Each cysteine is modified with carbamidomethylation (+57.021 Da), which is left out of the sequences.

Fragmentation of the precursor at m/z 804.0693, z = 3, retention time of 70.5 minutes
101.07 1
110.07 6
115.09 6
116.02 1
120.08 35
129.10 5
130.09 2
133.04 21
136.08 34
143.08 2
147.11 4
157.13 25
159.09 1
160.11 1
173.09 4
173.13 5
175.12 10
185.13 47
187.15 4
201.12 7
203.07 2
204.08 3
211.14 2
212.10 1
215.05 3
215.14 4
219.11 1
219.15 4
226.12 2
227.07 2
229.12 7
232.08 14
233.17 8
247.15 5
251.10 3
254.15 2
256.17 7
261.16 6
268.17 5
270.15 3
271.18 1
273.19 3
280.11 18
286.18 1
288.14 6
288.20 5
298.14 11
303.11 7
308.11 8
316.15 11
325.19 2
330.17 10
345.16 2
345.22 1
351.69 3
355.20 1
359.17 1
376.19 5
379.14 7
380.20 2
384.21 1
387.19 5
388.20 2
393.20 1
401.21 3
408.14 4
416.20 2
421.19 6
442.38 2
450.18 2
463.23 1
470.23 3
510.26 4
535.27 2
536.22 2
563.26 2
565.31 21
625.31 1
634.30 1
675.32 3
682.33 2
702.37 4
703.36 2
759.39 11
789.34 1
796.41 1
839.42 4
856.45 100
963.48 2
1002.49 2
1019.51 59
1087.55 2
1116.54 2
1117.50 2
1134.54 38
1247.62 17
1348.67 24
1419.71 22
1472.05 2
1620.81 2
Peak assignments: y1 = 175.12, y2 = 288.20, y3 = 345.22, y5 = 565.31, y6 = 702.37, y6 2+ = 351.69, y7 = 759.39, y7 2+ = 380.20, y8 = 856.45, y9 = 1019.51, y9 2+ = 510.26, y10 = 1134.54, y11 = 1247.62, y12 = 1348.67, y13 = 1419.71, b2 = 185.13, b3 = 256.17, b4 = 416.20, b5 = 563.26, y2-NH3 = 271.18, y8-NH3 = 839.42, y9-NH3 = 1002.49, y10-NH3 = 1117.50, a2 = 157.13, a4 = 388.20, a5 = 535.27, int AA-CO = 115.09, int AA = 143.08, int AT = 173.09, int SL-CO = 173.13, int TL-CO = 187.15, int SL = 201.12, int DS = 203.07, int AC-CO = 204.08, int TL = 215.14, int LD = 229.12, int AC = 232.08, int FL-CO = 233.17, int FL = 261.16, int LAT-H2O = 268.17, int CF-CO = 280.11, int LAT = 286.18, int LDS-H2O = 298.14, int AAC = 303.11, int CF = 308.11, int LDS = 316.15, int TLD = 330.17, int FLD = 376.19, int ACF = 379.14, int DSLA = 387.19, int CFL = 421.19, int AACF = 450.18, int CFLD = 536.22, imm H = 110.07, imm F = 120.08, imm C(cam) = 133.04, imm Y = 136.08
Sequence: LAACFLDSLATLDYPGHGYGIR
Certainty: 99%
Mods: only the fixed ones
Mass error: +3.0 ppm
Cleavages seen: 16 of 21
Order taken from the database: L1-A2, L6-L9, G18-Y19

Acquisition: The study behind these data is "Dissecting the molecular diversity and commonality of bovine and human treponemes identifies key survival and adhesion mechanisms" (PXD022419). Proteins were subjected to digestion with trypsin. Measurements were performed with Q Exactive as the instrument.